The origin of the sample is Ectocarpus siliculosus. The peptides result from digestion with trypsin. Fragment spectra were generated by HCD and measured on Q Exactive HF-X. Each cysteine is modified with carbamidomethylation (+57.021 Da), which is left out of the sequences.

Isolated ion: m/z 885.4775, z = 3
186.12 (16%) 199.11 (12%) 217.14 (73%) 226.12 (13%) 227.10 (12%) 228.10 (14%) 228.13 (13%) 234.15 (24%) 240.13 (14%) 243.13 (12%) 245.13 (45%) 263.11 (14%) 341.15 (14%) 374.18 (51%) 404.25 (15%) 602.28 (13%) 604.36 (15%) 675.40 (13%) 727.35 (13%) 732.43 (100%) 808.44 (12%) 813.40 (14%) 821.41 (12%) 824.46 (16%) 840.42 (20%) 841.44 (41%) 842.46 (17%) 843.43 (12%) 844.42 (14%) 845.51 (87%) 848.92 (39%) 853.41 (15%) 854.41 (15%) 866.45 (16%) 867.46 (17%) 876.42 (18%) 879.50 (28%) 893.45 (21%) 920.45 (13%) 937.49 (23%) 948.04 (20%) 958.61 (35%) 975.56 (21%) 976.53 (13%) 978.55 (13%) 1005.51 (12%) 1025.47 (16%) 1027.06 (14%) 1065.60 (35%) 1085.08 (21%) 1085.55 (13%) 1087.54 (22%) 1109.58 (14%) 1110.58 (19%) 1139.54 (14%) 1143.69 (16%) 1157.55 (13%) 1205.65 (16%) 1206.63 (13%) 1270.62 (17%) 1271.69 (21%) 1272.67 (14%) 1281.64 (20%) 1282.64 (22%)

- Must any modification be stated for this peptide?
  No.

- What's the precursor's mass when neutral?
  Mass (neutral) 2653.411 Da, computed as (m/z − 1.00728) × 3.

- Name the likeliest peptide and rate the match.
  1) MIELDGTPNKGNLGANAILGASLAVSK - 99%

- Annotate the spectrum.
  * 234.15 = y2+
* 404.25 = y4+
* 604.36 = y6+
* 675.40 = y7+
* 732.43 = y8+
* 845.51 = y9+
* 958.61 = y10+
* 1143.69 = y12+
* 948.04 = y20++
* 1027.06 = y22++
* 1205.65 = y25++
* 245.13 = b2+
* 374.18 = b3+
* 602.28 = b5+
* 1270.62 = b12+
* 813.40 = b16++
* 848.92 = b17++
* 1139.54 = b11-NH3+
* 840.42 = b17-NH3++
* 217.14 = a2+
* 186.12 = int KG
* 199.11 = int TP
* 228.13 = int NL
* 243.13 = int IE

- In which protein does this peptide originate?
  phosphopyruvate hydratase (Esi_0349_0004, D7FYQ9), residues 112 to 138.

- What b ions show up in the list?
  b2, b3, b5, b12, b16 and b17.